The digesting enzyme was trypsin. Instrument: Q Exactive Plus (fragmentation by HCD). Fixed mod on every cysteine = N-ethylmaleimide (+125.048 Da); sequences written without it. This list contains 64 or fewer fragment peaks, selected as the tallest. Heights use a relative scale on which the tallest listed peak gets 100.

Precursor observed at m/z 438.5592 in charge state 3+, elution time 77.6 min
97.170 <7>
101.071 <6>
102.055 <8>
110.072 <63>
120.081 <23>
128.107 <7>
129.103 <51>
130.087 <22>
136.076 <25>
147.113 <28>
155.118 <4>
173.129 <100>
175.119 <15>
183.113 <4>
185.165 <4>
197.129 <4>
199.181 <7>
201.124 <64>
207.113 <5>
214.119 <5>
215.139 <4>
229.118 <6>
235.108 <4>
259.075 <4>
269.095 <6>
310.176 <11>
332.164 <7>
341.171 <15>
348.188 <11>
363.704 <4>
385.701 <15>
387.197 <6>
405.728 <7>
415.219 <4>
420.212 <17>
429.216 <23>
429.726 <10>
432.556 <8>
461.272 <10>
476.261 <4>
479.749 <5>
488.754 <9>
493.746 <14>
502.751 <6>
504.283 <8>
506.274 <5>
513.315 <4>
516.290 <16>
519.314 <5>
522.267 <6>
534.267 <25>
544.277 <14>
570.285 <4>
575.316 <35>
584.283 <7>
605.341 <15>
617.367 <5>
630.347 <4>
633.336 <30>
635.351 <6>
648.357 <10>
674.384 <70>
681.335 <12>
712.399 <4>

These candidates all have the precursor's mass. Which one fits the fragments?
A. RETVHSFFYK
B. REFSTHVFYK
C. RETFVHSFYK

Select C (RETFVHSFYK).

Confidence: 0.99
Matched peaks: 110.072 is Imm-H, 129.103 is y1-H2O, 633.336 is b5, 147.113 is y1, 136.076 is Imm-Y, 534.267 is b4, 429.216 is b7++, 120.081 is Imm-F, 130.087 is y1-NH3, 420.212 is b7-H2O++, 605.341 is a5, 385.701 is b6++, 341.171 is y5++, 493.746 is b8-H2O++, 544.277 is y4, 681.335 is y5, 310.176 is y2, 432.556 is precursor-H2O+++, 102.055 is Imm-E, 584.283 is b9++, 332.164 is y5-H2O++, 387.197 is b3, 502.751 is b8++, 506.274 is a4, 570.285 is y9-H2O++